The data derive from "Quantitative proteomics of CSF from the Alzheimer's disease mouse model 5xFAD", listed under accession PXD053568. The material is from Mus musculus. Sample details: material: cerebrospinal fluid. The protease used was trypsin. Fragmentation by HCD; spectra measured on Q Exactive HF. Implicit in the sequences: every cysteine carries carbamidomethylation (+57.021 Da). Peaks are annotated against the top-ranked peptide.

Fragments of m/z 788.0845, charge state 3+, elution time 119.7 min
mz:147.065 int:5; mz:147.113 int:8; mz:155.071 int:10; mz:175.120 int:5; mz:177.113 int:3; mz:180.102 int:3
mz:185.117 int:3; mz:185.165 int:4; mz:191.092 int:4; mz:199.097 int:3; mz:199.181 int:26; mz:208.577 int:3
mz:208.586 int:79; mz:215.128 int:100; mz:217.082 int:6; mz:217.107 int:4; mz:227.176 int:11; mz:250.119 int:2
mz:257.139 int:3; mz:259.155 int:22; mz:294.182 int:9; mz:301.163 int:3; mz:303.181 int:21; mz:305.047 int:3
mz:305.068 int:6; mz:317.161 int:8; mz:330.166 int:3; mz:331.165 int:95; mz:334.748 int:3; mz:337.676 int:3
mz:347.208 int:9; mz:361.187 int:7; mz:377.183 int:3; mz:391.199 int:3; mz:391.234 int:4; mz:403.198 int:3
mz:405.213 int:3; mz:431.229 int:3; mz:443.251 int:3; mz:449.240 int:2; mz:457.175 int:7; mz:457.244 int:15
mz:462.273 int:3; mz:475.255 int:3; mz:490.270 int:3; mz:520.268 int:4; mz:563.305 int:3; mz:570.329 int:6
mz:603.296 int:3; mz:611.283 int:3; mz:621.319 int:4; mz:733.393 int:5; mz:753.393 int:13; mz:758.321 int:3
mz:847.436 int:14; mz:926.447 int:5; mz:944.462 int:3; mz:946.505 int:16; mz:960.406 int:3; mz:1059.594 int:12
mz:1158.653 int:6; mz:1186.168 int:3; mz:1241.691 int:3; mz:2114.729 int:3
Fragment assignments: 147.11 (y1) | 294.18 (y2) | 457.24 (y3) | 570.33 (y4) | 733.39 (y5) | 847.44 (y6) | 946.51 (y7) | 1059.59 (y8) | 1158.65 (y9) | 227.18 (b2) | 443.25 (b4) | 944.46 (b9) | 1241.69 (y10-64) | 926.45 (b9-18) | 199.18 (a2) | 330.17 (ISE internal) | 377.18 (VNY internal) | 391.20 (NYI internal) | 490.27 (LVNY internal)
Candidates:
- LISELDDGTLM[+15.9949]VLVNYIYFK, secure, 99%
PTMs: oxidation on M11; Formula: C110H172N22O33S; Precursor error: +5.9 ppm; Intensity explained: 24%; Backbone bonds with an ion: 12 of 19; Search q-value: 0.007; Protein's organism: Mus musculus; Precursor neutral mass: 2361.232 Da; Order taken from the database: S3-E4, L5-T9, L10-M11